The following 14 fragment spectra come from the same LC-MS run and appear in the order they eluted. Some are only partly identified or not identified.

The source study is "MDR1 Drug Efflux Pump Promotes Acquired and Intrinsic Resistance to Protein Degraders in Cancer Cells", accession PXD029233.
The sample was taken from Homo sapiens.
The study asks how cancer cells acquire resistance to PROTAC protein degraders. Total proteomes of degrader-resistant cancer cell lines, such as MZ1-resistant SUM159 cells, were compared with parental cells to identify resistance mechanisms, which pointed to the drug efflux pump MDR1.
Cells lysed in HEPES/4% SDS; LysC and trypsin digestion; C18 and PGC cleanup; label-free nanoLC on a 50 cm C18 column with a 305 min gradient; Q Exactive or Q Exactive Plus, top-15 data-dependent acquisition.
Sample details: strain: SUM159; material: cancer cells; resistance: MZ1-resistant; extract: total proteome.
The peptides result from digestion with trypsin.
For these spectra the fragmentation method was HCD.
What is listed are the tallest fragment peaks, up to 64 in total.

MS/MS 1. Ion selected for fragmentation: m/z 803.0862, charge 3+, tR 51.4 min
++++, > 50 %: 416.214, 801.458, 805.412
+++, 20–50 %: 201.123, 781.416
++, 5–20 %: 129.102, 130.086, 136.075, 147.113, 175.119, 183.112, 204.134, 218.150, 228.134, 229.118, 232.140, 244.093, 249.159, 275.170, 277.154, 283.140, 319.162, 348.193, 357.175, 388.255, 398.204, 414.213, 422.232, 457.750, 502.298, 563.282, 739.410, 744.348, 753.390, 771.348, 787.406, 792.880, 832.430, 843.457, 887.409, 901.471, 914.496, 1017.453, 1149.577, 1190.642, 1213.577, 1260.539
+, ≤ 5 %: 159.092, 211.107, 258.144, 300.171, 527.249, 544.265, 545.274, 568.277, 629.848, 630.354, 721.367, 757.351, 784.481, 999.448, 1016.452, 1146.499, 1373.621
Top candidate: RSITVTQDEGIRPSTTM(ox)EGLAK selected as M+1
Assignment confidence: 60%
Other contenders: other - 40%
Marked peaks: y1-H2O at 129.10; y1-NH3 at 130.09; y1 at 147.11; y2-NH3 at 201.12; y2 at 218.15; y4 at 388.26; y14²⁺ at 753.39; p-CH4SO³⁺ at 781.42; b8 at 901.47

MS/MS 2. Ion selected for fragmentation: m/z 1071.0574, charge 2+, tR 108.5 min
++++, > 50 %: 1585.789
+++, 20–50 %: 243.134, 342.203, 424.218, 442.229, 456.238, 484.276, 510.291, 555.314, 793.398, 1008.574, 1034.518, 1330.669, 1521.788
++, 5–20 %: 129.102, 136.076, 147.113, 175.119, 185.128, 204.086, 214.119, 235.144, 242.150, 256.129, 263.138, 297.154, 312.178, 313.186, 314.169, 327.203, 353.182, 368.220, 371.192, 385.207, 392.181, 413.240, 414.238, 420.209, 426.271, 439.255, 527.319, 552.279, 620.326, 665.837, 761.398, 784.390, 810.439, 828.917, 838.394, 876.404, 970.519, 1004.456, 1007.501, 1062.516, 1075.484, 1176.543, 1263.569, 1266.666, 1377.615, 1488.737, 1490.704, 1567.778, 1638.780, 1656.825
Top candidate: LEVAAAPGTPAQPVAM(ox)SLSADK selected as M+1
Assignment confidence: 99%
Mods: oxidation on M16
Intensity explained: 65%
Taxon: Homo sapiens
Marked peaks: y1-H2O at 129.10; y1 at 147.11; internal-AAA at 214.12; internal-VAA at 242.15; b2 at 243.13; internal-PGT at 256.13; internal-PAQ at 297.15; internal-VAAA at 313.19; b3 at 342.20; internal-PGTP at 353.18; internal-EVAA at 371.19; b4 at 413.24; y4 at 420.21; internal-PGTPA at 424.22; b5 at 484.28; a6 at 527.32; internal-PGTPAQ at 552.28; b6 at 555.31; y6 at 620.33; y13²⁺ at 665.84; y16-CH4SO²⁺ at 761.40; y16-H2O²⁺ at 784.39; y16²⁺ at 793.40; b9 at 810.44; y17²⁺ at 828.92; y8 at 838.39; y10-CH4SO at 970.52; y10 at 1034.52; y13-CH4SO at 1266.67; y13 at 1330.67; y15 at 1488.74; y16-CH4SO at 1521.79; y16-H2O at 1567.78; y16 at 1585.79; y17 at 1656.83

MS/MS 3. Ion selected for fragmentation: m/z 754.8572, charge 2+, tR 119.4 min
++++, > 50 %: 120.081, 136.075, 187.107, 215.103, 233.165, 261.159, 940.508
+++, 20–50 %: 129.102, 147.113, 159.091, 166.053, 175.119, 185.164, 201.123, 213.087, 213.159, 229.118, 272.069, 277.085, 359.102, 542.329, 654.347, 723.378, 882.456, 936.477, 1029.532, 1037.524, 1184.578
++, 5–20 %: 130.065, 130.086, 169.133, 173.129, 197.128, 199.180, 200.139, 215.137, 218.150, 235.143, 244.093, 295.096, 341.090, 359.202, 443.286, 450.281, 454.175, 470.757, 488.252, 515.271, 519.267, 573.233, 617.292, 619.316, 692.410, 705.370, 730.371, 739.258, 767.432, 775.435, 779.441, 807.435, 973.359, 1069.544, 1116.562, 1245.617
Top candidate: C(cam)Q(-nh3)SLTEDLEFRK
Assignment confidence: 75%
Other contenders: other - 25%
Marked peaks: imm. F at 120.08; y1-H2O at 129.10; y1-NH3 at 130.09; y1 at 147.11; b2 at 272.07; b3-H2O at 341.09; b3 at 359.10; y3 at 450.28; b4-H2O at 454.18; y8²⁺ at 519.27; b5 at 573.23; y5 at 692.41; y6 at 807.44; y7 at 936.48; y8 at 1037.52

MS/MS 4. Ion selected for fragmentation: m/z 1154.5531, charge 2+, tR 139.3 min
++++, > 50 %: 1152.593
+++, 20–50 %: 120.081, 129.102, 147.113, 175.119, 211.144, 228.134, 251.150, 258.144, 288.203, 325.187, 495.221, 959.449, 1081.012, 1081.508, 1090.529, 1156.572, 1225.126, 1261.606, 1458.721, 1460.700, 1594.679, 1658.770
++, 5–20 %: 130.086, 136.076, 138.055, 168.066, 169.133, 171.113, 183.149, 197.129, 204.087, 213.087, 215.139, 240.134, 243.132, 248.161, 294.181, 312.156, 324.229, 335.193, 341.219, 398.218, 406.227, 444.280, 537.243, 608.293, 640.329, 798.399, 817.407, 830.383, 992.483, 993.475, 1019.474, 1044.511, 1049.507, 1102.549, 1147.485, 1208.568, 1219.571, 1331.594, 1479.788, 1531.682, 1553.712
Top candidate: VASMPLISSTC(cam)DM(ox)VSAAYASTK selected as M+2
Assignment confidence: 99%
Mods: carbamidomethylation on C11 and oxidation on M13
Intensity explained: 23%
Taxon: Homo sapiens
Marked peaks: y1-H2O at 129.10; y1-NH3 at 130.09; imm. Y at 136.08; y1 at 147.11; b2 at 171.11; b3-H2O at 240.13; y2 at 248.16; b3 at 258.14; internal-PLI at 324.23; y3 at 335.19; y4 at 406.23; y6 at 640.33; y8 at 798.40; y18²⁺ at 959.45; y10 at 1044.51; y15 at 1594.68

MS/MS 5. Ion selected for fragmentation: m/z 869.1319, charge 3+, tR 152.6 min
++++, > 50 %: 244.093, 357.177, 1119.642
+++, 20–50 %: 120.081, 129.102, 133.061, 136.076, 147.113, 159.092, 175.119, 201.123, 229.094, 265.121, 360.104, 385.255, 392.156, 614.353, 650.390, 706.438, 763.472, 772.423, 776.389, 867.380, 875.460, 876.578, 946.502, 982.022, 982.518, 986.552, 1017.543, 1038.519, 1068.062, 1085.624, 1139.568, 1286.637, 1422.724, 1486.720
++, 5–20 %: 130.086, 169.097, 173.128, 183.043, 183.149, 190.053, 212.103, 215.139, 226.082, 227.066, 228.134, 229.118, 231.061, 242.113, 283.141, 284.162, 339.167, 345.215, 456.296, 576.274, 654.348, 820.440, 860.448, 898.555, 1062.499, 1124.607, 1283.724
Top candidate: QDLLTAAPASEIAEGLNLHTIRDR selected as M+1
Assignment confidence: 90%
Mods: none
Intensity explained: 30%
Taxon: Homo sapiens
Marked peaks: y1 at 175.12; b2-H2O at 226.08; b2-NH3 at 227.07; b2 at 244.09; b3-H2O at 339.17; b3 at 357.18; y17²⁺ at 946.50; y18²⁺ at 982.02; y18²⁺ 13C at 982.52; y19²⁺ at 1017.54; y20²⁺ at 1068.06; y9-H2O at 1119.64; y21²⁺ at 1124.61

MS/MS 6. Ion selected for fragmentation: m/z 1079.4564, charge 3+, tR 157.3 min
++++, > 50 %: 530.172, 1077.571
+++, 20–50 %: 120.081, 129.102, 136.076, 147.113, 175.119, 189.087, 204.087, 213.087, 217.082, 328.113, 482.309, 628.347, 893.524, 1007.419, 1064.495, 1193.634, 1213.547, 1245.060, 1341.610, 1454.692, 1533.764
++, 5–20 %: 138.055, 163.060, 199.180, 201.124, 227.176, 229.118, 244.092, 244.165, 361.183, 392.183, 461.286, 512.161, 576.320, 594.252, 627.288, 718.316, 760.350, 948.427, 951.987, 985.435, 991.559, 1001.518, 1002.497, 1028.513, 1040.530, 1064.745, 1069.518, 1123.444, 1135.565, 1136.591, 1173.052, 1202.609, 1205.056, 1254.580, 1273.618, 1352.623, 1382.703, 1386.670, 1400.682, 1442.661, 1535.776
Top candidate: SEPDDSDPFSFDGPEIM(ox)GC(cam)TGC(cam)QIDWKK selected as M+2
Assignment confidence: 90%
Mods: oxidation on M17, carbamidomethylation on C19 and carbamidomethylation on C22
Intensity explained: 19%
Taxon: Homo sapiens
Marked peaks: imm. F at 120.08; y1-H2O at 129.10; y1 at 147.11; a2 at 189.09; b2 at 217.08; y3 at 461.29; y4 at 576.32; y16²⁺ at 948.43; y9 at 1135.57; y21²⁺ at 1245.06; y11 at 1352.62

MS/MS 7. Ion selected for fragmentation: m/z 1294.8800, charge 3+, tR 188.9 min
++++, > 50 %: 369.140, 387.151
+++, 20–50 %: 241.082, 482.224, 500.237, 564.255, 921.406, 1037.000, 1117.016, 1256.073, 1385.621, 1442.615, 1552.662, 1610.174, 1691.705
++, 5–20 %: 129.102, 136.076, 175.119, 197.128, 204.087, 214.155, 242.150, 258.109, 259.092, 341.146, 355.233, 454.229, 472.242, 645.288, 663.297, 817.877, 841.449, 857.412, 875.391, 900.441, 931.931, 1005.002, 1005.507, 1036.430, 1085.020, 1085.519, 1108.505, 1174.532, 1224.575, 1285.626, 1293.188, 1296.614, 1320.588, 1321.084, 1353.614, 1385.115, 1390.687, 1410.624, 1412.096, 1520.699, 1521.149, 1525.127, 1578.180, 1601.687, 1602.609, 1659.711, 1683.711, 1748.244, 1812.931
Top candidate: EEQLYDGYDEEYDC(cam)PILDEDRVVDELDNQM(ox)R selected as M+1
Assignment confidence: 99%
Mods: carbamidomethylation on C14 and oxidation on M30
Intensity explained: 82%
Taxon: Homo sapiens
Marked peaks: imm. Y at 136.08; y1 at 175.12; internal-QL-CO at 214.16; b2-H2O at 241.08; internal-QL at 242.15; internal-EQ at 258.11; b2 at 259.09; b3-H2O at 369.14; b3 at 387.15; a4 at 472.24; b4-H2O at 482.22; b4 at 500.24; y4 at 564.26; b5-H2O at 645.29; b5 at 663.30; y13²⁺ at 817.88; y7-CH4SO at 857.41; y14²⁺ at 875.39; y7 at 921.41; y15²⁺ at 931.93; y17-CH4SO²⁺ at 1005.00; y17-CH4SO²⁺ 13C at 1005.51; y8 at 1036.43; y17²⁺ at 1037.00; y18-CH4SO²⁺ at 1085.02; y18-CH4SO²⁺ 13C at 1085.52; y18-NH3²⁺ at 1108.51; y18²⁺ at 1117.02; y19²⁺ at 1174.53; y20²⁺ at 1256.07; y21²⁺ at 1320.59; y21²⁺ 13C at 1321.08; y22²⁺ at 1385.12; y22²⁺ 13C at 1385.62; y11 at 1390.69; y23-CH4SO²⁺ at 1410.62; y23²⁺ at 1442.62; y25²⁺ at 1552.66; y26-CH4SO²⁺ at 1578.18; y26²⁺ at 1610.17; b27²⁺ at 1659.71; y27²⁺ at 1691.71; y28²⁺ at 1748.24

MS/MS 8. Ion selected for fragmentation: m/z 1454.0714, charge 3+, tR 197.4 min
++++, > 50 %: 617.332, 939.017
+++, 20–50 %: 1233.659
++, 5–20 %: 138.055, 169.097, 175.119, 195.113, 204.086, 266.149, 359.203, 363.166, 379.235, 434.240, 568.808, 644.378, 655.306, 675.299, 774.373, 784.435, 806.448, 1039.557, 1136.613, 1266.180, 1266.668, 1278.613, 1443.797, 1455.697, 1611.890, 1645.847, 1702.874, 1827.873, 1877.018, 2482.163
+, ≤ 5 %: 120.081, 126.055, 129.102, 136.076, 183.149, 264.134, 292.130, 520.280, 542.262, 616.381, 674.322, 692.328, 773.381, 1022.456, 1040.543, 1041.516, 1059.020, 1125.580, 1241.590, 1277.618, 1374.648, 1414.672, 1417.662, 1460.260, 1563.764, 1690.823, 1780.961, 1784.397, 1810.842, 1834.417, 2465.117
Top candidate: QYATLDVYNPFETREPPPAYEPPAPAPLPPPSAPSLQPSR selected as M+2
Assignment confidence: 90%
Mods: none
Intensity explained: 77%
Taxon: Homo sapiens
Marked peaks: imm. F at 120.08; imm. Y at 136.08; internal-PA at 169.10; y1 at 175.12; internal-PP at 195.11; a2 at 264.13; internal-PPA at 266.15; b2 at 292.13; y3 at 359.20; b3 at 363.17; internal-PAPL at 379.24; internal-PPAPA at 434.24; y10²⁺ at 520.28; y11²⁺ at 568.81; y12²⁺ at 617.33; internal-PPPAYE at 655.31; b6-H2O at 674.32; b6-NH3 at 675.30; b6 at 692.33; b7-H2O at 773.38; b7-NH3 at 774.37; y7 at 784.44; y16²⁺ at 806.45; y19²⁺ at 939.02; y10 at 1039.56; y11 at 1136.61; y12 at 1233.66; b21²⁺ at 1241.59; y25²⁺ at 1266.18; y14 at 1443.80; y16 at 1611.89; y31²⁺ at 1645.85; y32²⁺ at 1702.87; y33²⁺ at 1784.40; b15-NH3 at 1810.84; b15 at 1827.87; y19 at 1877.02; b21-NH3 at 2465.12; b21 at 2482.16

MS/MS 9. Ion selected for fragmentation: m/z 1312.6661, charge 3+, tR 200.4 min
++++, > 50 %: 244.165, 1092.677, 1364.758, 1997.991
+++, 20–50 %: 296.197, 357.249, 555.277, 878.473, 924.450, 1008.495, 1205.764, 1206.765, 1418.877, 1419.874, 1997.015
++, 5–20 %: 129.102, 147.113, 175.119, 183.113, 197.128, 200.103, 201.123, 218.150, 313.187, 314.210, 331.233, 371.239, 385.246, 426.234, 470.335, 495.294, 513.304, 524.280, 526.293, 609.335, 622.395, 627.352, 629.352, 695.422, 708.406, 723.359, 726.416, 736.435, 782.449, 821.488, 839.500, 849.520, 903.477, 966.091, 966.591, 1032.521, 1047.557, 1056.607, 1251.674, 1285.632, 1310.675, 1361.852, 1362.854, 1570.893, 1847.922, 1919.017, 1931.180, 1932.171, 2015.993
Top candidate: LTLLHNGEPLYIPVTQEPAPM(ox)TEDLLEEQSEVLAK selected as M+2
Assignment confidence: 90%
Mods: oxidation on M21
Intensity explained: 36%
Taxon: Homo sapiens
Marked peaks: y1-H2O at 129.10; y1 at 147.11; b2-H2O at 197.13; y2-NH3 at 201.12; y2 at 218.15; y3-NH3 at 314.21; y3 at 331.23; internal-PVTQ at 426.23; internal-PVTQE at 555.28; y6-NH3 at 629.35; b8 at 878.47; y8 at 903.48; y16²⁺ at 924.45; y18²⁺ at 1008.50; y9 at 1032.52; b11 at 1251.67; y23²⁺ at 1285.63; b12 at 1364.76; b17 at 1919.02; y18-H2O at 1997.99; y18 at 2015.99

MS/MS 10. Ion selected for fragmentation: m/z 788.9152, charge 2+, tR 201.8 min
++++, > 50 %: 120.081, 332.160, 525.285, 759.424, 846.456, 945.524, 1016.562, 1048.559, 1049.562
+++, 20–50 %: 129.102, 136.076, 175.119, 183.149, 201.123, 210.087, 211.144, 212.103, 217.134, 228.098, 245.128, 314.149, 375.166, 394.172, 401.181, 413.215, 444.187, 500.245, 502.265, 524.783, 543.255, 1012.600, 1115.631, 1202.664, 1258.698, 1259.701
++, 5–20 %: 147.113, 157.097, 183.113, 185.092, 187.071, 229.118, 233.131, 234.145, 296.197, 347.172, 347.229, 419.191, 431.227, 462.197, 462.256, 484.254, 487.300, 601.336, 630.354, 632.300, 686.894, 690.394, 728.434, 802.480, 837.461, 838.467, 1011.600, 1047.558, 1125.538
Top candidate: (carb)-SPFSVAVSPSLDLSK
Assignment confidence: 85%
Other contenders: other - 15%
Mods: carbamylation on the N-terminus
Error: +0.9 ppm
Intensity explained: 47%
Taxon: Homo sapiens
Marked peaks: imm. F at 120.08; y1-H2O at 129.10; y1 at 147.11; b2-H2O at 210.09; b2 at 228.10; y2 at 234.15; internal-PFS-H2O at 314.15; internal-PFS at 332.16; a3 at 347.17; y3 at 347.23; b3 at 375.17; internal-PFSV at 431.23; b4-H2O at 444.19; b4 at 462.20; y4 at 462.26; internal-PFSVA at 502.27; b5-H2O at 543.26; internal-PFSVAV at 601.34; b6 at 632.30; y7 at 759.42; y8 at 846.46; y9 at 945.52; y10 at 1016.56; y11 at 1115.63; y12 at 1202.66

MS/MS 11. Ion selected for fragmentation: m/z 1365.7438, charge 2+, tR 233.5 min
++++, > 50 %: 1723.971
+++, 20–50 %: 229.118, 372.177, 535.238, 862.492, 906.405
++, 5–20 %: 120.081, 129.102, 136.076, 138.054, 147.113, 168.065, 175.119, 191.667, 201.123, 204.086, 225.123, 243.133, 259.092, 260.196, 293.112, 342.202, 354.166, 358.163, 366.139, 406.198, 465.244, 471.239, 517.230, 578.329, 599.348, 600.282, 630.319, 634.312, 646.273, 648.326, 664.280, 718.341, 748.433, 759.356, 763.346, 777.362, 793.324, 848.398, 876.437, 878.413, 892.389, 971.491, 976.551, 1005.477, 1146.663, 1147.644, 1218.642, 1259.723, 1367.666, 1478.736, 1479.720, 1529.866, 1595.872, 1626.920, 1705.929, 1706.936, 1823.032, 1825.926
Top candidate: ELEYLEEVPPGNVLGIGGLQDFVLK selected as M+2
Assignment confidence: 99%
Mods: none
Intensity explained: 68%
Taxon: Homo sapiens
Marked peaks: imm. F at 120.08; y1-H2O at 129.10; imm. Y at 136.08; y1 at 147.11; internal-EV-CO at 201.12; b2-H2O at 225.12; internal-EV at 229.12; b2 at 243.13; internal-EE at 259.09; y2 at 260.20; internal-EY at 293.11; b3-H2O at 354.17; internal-EEV at 358.16; b3 at 372.18; internal-LEY at 406.20; internal-PPGNV at 465.24; b4-H2O at 517.23; b4 at 535.24; internal-PPGNVL at 578.33; b5-H2O at 630.32; b5 at 648.33; b6-H2O at 759.36; b6 at 777.36; y7 at 862.49; a7 at 878.41; b7 at 906.41; y9 at 976.55; b8 at 1005.48; y11 at 1146.66; y12 at 1259.72; y15 at 1529.87; y16 at 1626.92; y17-NH3 at 1706.94; y17 at 1723.97; y18 at 1823.03

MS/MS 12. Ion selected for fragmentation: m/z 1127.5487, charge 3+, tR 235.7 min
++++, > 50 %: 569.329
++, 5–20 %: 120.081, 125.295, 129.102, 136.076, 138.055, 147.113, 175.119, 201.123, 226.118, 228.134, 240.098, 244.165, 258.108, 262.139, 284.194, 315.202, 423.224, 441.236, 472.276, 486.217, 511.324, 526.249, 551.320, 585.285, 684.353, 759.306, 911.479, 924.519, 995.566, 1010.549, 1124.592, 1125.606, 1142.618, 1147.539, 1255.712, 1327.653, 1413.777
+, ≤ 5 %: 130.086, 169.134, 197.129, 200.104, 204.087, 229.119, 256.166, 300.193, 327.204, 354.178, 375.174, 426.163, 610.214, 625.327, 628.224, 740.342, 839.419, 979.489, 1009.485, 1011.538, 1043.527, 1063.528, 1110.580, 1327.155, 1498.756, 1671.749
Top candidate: EQEGSDLGPQEQLEQVLNM(ox)LNVNLDPPLDK selected as M+2
Assignment confidence: 40%
Other contenders: EQEGSDLGPQEQLEQ(deam)VLNM(ox)LNVNLDPPLDK selected as M+1 - 15%; EQEGSDLGPQEQ(deam)LEQVLNM(ox)LNVNLDPPLDK selected as M+1 - 15%; EQEGSDLGPQ(deam)EQLEQVLNM(ox)LNVNLDPPLDK selected as M+1 - 15%; other - 15%
Taxon: Homo sapiens
Marked peaks (first sequence): y1-H2O at 129.10; y1-NH3 at 130.09; y1 at 147.11; internal-DL-CO at 201.12; internal-PQ at 226.12; internal-QV at 228.13; internal-DL at 229.12; b2-H2O at 240.10; b2 at 258.11; y2 at 262.14; internal-VLN at 327.20; internal-LDPP at 423.22; b4-H2O at 426.16; y4 at 472.28; y5-H2O at 551.32; y5 at 569.33; b6-H2O at 628.22; y6 at 684.35; y8 at 911.48; y9 at 1010.55; y10 at 1124.59; y13 at 1498.76

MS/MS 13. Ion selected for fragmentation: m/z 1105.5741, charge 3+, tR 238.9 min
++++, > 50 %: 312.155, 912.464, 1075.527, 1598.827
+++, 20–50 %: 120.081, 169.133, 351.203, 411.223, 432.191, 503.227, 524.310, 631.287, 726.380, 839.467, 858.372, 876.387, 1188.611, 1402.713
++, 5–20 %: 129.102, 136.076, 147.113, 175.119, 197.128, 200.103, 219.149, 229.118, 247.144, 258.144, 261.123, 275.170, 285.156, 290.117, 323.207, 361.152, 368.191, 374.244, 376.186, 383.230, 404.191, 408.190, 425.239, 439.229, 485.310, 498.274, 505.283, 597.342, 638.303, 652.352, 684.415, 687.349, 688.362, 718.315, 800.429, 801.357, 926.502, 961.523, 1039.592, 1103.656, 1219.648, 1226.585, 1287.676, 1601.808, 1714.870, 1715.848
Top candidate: AAM(ox)AAAQSGTPGPVFVELPVDVLYPYFMVQK selected as M+2
Assignment confidence: 99%
Mods: oxidation on M3
Intensity explained: 79%
Taxon: Homo sapiens
Marked peaks: imm. F at 120.08; y1-H2O at 129.10; imm. Y at 136.08; y1 at 147.11; internal-PV-CO at 169.13; internal-PV at 197.13; internal-AQ at 200.10; internal-VF-CO at 219.15; internal-VE at 229.12; internal-VF at 247.14; y2-NH3 at 258.14; internal-YP at 261.12; y2 at 275.17; b3 at 290.12; internal-PVD at 312.16; internal-PGPV at 351.20; b4 at 361.15; b5-CH4SO at 368.19; y3 at 374.24; internal-FVE at 376.19; internal-PYF at 408.19; internal-PVDV at 411.22; internal-LPVD at 425.24; b5 at 432.19; b6-CH4SO at 439.23; internal-PGPVF at 498.27; b6 at 503.23; y4 at 505.28; internal-PVDVL at 524.31; internal-PGPVFV at 597.34; b7 at 631.29; internal-PYFMV at 638.30; y5 at 652.35; b8 at 718.32; b10-H2O at 858.37; b10 at 876.39; y7 at 912.46; y16-H2O²⁺ at 961.52; y8 at 1075.53; y9 at 1188.61; b14 at 1226.59; y10 at 1287.68; y11 at 1402.71; y13 at 1598.83

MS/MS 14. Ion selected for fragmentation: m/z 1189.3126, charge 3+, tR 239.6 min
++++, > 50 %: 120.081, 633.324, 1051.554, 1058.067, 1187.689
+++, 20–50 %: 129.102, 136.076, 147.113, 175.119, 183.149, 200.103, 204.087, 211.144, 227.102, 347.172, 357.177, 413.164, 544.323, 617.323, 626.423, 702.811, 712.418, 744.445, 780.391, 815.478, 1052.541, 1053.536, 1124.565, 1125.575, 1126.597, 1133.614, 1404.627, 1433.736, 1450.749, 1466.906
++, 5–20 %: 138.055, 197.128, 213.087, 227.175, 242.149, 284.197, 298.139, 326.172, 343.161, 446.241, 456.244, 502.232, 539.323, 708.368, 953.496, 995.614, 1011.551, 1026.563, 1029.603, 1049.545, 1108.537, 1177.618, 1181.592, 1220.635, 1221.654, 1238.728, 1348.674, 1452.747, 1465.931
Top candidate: QKIEEAQLANPDIPLGPAENFLM(ox)TLASIGGLAAR selected as M+1
Assignment confidence: 85%
Other contenders: other - 15%
Mods: oxidation on M23
Intensity explained: 27%
Taxon: Homo sapiens
Marked peaks: b2-H2O²⁺ at 120.08; y1 at 175.12; internal-GLA at 242.15; internal-PAE at 298.14; internal-PDI at 326.17; y6 at 544.32; y8 at 744.45; y9 at 815.48; b9 at 1011.55; y11 at 1029.60; y21-NH3²⁺ at 1049.55; y21²⁺ at 1058.07; b10 at 1125.58; y24²⁺ at 1220.64; y28²⁺ at 1433.74; b13 at 1450.75